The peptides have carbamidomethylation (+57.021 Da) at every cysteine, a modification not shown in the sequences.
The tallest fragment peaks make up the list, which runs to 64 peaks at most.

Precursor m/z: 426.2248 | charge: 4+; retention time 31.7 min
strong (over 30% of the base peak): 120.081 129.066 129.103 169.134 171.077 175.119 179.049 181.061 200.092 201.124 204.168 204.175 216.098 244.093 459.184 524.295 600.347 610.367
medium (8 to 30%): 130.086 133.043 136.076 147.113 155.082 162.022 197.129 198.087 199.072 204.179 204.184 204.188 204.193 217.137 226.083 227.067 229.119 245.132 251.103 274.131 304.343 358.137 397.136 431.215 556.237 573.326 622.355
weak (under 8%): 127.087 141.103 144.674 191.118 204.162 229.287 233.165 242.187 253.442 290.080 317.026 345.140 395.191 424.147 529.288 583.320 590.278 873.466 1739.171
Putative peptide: TNENPVGPHRPSIQR
Probability: 0.99
Next best: none close
Modified residues: none
Molecular formula: C71H116N26O23
Monoisotopic mass: 1700.8707 Da
Share of listed intensity explained: 25%
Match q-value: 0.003
Observed mass: 1700.870 Da
Order not shown by the fragments: T1-N2, G7-R10, P11-Q14
Fragment assignments:
y1: 175.119
b2-H2O: 198.087
b2-NH3: 199.072
b2: 216.098
b3: 345.140
int. NEN: 358.137
b4: 459.184
y9²⁺: 524.295
b5: 556.237
y5-NH3: 583.320
y5: 600.347
y11²⁺: 622.355

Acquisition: The enzyme used for digestion was trypsin. Acquisition was done on Q Exactive.